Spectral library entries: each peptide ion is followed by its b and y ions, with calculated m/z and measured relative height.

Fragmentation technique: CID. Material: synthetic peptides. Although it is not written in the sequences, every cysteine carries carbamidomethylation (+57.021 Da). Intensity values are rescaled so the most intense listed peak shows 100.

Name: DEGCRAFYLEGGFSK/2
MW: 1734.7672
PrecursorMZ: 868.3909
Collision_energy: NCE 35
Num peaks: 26
381.213 4 y3
438.235 2 y4
495.256 24 y5
618.230 5 b5
621.266 1 b10^2
624.299 13 y6
637.830 2 y11^2
678.288 2 b12^2
689.267 6 b6
717.845 3 y12^2
737.383 19 y7
746.356 57 y13^2
795.338 4 b14^2
810.877 100 y14^2
836.336 42 b7
900.446 12 y8
999.399 16 b8
1047.515 6 y9
1112.483 20 b9
1118.552 9 y10
1241.526 41 b10
1298.547 9 b11
1355.568 11 b12
1491.705 1 y13
1502.637 16 b13
1589.669 8 b14

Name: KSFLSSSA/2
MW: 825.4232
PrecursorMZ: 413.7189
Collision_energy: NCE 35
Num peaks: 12
177.087 24 y2
216.134 7 b2
264.119 25 y3
351.151 67 y4
363.203 13 b3
369.195 13 b7^2
464.235 13 y5
476.287 100 b4
563.319 50 b5
611.304 8 y6
650.351 34 b6
737.383 62 b7

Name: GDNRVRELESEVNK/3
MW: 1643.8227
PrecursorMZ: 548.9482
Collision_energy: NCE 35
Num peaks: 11
261.156 5 y2
360.224 7 y3
414.210 5 b7^2
535.273 7 b9^2
576.299 5 y5
578.789 7 b10^2
643.310 100 b11^2
679.873 7 y11^2
692.844 27 b12^2
736.894 5 y12^2
749.866 32 b13^2